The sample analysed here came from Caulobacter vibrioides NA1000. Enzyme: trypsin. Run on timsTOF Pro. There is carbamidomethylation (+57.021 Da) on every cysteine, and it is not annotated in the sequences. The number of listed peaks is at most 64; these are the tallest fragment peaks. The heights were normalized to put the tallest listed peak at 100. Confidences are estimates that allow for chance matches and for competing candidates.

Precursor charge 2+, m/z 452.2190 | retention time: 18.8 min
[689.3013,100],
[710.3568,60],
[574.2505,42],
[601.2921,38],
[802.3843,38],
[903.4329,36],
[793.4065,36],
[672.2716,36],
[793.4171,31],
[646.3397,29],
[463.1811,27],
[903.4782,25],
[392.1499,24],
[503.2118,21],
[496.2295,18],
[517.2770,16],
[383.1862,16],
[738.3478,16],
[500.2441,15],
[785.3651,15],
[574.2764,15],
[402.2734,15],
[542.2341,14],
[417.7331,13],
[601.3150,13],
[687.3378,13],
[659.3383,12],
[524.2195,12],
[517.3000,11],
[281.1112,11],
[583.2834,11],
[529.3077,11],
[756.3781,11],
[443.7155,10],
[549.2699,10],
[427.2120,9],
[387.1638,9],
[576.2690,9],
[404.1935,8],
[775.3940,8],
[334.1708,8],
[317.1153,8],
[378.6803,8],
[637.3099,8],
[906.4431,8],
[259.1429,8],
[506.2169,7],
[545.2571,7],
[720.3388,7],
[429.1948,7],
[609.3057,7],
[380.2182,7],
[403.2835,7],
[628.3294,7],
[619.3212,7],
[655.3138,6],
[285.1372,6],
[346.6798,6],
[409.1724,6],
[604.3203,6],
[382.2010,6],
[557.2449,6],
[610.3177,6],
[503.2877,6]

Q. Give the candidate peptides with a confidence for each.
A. TLDRDHF (secure)

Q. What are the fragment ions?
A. 285.1372 is y(2)-H2O, 387.1638 is internal DRD, 500.2441 is internal LDRD, 524.2195 is internal DRDH, 557.2449 is y(4)-NH3, 574.2764 is y(4), 583.2834 is b(5)-H2O, 601.2921 is b(5), 672.2716 is y(5)-NH3, 689.3013 is y(5), 710.3568 is a(6), 720.3388 is b(6)-H2O, 738.3478 is b(6), 785.3651 is y(6)-NH3, 802.3843 is y(6), 903.4329 is precursor

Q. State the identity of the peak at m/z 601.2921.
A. What appears at m/z 601.2921 is b(5), namely the first 5 residues (TLDRD), charge 1+.

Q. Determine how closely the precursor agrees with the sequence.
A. Calculated m/z 452.2196 implies an error of -1.3 ppm.

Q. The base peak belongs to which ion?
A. The peak at m/z 689.3013 comes from y(5), that is, the last 5 residues (DRDHF), charge 1+.